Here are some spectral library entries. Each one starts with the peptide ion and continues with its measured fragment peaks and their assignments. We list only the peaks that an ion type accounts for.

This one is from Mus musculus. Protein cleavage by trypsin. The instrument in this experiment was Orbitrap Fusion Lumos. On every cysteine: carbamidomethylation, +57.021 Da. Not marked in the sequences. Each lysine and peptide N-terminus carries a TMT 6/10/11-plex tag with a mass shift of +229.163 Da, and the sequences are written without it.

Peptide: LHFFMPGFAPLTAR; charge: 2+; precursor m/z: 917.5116
120.081 10 immonium F
155.082 8 int PG
158.093 6 y1-NH3
173.092 4 int TA
175.119 20 y1
183.150 8 int PL-CO
211.145 9 int PL
229.130 3 y2-NH3
230.171 100 whole tag
246.157 4 y2
257.140 11 int HF-CO
285.135 14 int HF
294.182 5 int PLT-H2O
295.145 3 int FF
302.151 15 int PGF
312.193 9 int PLT
315.260 35 a1
330.178 6 y3-NH3
343.255 51 b1
373.188 15 int PGFA
383.230 5 int APLT
432.204 9 int HFF
452.319 17 a2
480.314 41 b2
530.288 3 b7^2
540.315 14 y5-NH3
557.342 11 y5
563.244 4 int HFFM
583.325 3 int PGFAPL
599.388 11 a3
627.383 26 b3
746.457 8 a4
774.452 20 b4
832.469 4 y8
877.497 4 a5
905.492 14 b5
912.496 5 y9-NH3
929.522 31 y9
1059.568 3 b7
1060.563 13 y10
1207.631 20 y11
1354.700 14 y12
1491.760 8 y13
Confidence in the match: firm

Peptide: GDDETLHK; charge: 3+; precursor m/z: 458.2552
223.156 2 int LH-CO
230.171 53 whole tag
245.078 2 int DE
251.151 4 int LH
257.171 57 y2^2
287.192 4 b1
313.714 2 y3^2
359.250 3 y1-NH3
376.277 100 y1
402.219 19 b2
495.325 3 y2-H2O
513.336 58 y2
517.247 91 b3
618.294 19 a4
626.420 8 y3
646.289 61 b4
719.342 27 a5
727.468 2 y4
729.327 22 b5-H2O
747.337 35 b5
832.427 9 a6
842.411 2 b6-H2O
860.421 5 b6
Confidence in the match: firm